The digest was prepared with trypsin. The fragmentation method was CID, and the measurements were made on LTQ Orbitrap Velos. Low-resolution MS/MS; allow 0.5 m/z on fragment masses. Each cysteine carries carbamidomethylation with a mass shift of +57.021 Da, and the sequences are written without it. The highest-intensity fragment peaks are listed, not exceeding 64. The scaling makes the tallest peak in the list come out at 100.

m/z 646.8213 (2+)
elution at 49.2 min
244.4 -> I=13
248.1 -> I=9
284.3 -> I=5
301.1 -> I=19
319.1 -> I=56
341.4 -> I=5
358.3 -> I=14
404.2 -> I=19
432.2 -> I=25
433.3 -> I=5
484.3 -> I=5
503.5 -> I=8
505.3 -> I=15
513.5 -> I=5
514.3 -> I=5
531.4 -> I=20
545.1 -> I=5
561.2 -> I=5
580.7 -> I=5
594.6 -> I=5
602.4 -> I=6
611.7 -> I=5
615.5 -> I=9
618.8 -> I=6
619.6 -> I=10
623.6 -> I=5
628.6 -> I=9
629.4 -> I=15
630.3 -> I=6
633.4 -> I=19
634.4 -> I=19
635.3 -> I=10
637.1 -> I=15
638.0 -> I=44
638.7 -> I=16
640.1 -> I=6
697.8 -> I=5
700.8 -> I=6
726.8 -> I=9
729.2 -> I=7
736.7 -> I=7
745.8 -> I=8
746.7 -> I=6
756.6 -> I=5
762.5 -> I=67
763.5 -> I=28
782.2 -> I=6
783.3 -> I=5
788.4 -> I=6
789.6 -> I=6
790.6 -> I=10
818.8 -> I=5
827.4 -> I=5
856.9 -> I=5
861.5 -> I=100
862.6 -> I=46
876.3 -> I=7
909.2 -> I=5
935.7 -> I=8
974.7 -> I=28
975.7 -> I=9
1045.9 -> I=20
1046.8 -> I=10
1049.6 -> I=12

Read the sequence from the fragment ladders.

From precursor m/z 646.8213 and charge 2+, the neutral mass comes to 1291.628 Da.

With water plus a proton (19.018) as the starting point, the y ladder from the C-terminus reads:
y2 244.4: +225.4 = a gap that could be K/Q + P
y3 358.3: +113.9 = N
y4 505.3: +147.0 = F
y5 633.4: +128.1 = K/Q
y6 762.5: +129.1 = E
y7 861.5: +99.0 = V
y8 974.7: +113.2 = L/I
Step from the final y ion to the whole peptide (MH+): 317.9 = an unresolved gap

Reading from the N-terminal end, the b series starts at a proton (1.007):
b2 248.1: +247.1 = a gap that could be C(+57.02) + S
b3 319.1: +71.0 = A
b4 432.2: +113.1 = L/I
b5 531.4: +99.2 = V
b7 788.4: +257.0 = a gap that could be A + W, or C(+57.02) + P, or E + K/Q, or R + T
b9 1049.6: +261.2 = a gap that could be C(+57.02) + T, or F + N, or M(+15.99) + N
From the last b ion up to MH+ less water: 225.0 = a gap that could be K/Q + P

Partial sequence: <gap 247.1>ALVE(K/Q)FN<gap 225.4>. Read L as L or I.

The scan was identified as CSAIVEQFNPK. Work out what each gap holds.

C(cam)S accounts for the 247.1 gap (calc. 247.063).
PK accounts for the 225.4 gap (calc. 225.148).
Its calculated mass is 1291.623 Da, and the precursor gives 1291.628.

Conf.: near certain
Peak identities:
244.4 y2
358.3 y3
505.3 y4
633.4 y5
762.5 y6
861.5 y7
974.7 y8
248.1 b2
319.1 b3
432.2 b4
531.4 b5
788.4 b7
1049.6 b9
301.1 b3-H2O
638.0 parent-H2O^2
433.3 b4+i
763.5 y6+i
862.6 y7+i
975.7 y8+i